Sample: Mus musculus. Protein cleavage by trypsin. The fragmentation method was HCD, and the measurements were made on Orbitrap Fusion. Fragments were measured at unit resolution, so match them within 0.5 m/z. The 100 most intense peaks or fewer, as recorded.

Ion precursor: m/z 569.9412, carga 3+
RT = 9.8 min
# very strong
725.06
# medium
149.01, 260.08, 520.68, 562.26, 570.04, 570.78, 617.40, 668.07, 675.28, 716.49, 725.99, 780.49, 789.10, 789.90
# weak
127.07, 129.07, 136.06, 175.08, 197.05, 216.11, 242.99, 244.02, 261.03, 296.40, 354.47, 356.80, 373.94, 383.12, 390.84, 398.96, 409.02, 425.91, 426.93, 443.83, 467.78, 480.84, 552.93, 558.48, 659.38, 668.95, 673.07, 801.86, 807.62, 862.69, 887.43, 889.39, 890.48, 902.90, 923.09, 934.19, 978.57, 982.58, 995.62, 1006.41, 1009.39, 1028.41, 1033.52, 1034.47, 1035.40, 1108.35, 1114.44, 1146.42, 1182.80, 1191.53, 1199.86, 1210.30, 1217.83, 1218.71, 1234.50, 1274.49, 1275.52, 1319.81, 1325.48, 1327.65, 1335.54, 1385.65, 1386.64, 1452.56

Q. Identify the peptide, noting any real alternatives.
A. MQNTSTRDVIGSQDR [very strong, 99%]

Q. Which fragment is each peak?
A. 175.08 = y1, 242.99 = b2-NH3, 260.08 = b2, 383.12 = y10 3+, 467.78 = b8 2+, 562.26 = y5, 617.40 = y11 2+, 668.07 = y12 2+, 675.28 = y6, 725.06 = y13 2+, 789.10 = y14 2+, 889.39 = y8

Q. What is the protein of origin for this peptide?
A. Ubiquitin carboxyl-terminal hydrolase 54 (Usp54, Q8BL06), residues 1088 to 1102.

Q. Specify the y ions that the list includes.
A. y1, y5, y6, y8, y10, y11, y12, y13 and y14.